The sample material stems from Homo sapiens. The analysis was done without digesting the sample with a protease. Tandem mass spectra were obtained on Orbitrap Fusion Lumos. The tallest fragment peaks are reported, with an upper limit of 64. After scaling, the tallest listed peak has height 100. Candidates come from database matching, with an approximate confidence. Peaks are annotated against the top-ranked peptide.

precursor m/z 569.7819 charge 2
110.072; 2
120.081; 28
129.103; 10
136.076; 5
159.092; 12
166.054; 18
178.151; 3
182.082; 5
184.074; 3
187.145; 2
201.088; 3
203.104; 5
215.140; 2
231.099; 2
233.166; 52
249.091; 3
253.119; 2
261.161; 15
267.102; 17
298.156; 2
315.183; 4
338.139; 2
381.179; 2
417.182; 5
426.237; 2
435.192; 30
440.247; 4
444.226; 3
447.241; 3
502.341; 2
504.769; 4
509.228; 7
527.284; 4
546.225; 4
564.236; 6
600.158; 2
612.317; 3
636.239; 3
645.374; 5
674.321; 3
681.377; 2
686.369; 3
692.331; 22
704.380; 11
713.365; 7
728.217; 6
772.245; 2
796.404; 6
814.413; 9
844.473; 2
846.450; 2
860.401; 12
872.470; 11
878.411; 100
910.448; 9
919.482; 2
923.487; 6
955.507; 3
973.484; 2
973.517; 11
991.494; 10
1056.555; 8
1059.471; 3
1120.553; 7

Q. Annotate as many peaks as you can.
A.
  166.054 y1 +M(+15.99)
  267.102 y2 +T
  338.139 y3 +A
  435.192 y4 +P
  564.236 y5 +E
  692.331 y6 +K
  878.411 y7 +W
  991.494 y8 +L
  261.161 b2 +FL
  447.241 b3 +W
  704.380 b5 +KE
  872.470 b7 +PA
  973.517 b8 +T
  203.104 y2-CH4SO
  249.091 y2-H2O
  417.182 y4-H2O
  546.225 y5-H2O
  674.321 y6-H2O
  814.413 y7-CH4SO
  860.401 y7-H2O
  973.484 y8-H2O
  686.369 b5-H2O
  955.507 b8-H2O
  233.166 a2
  844.473 a7
  315.183 internal-WK
  426.237 internal-KEPA
  444.226 internal-WKE
  120.081 immonium F
  159.092 immonium W

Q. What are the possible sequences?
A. FLWKEPATM(+15.99) (99%)

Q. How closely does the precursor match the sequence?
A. The theoretical value, m/z 569.7837, yields a relative error of -3.2 ppm.

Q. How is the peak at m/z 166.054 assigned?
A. For m/z 166.054, the assignment is y1: the last residue (M), charge 1+.

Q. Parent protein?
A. Ribosome quality control complex subunit TCF25 (TCF25, Q9BQ70), residues 508 to 516.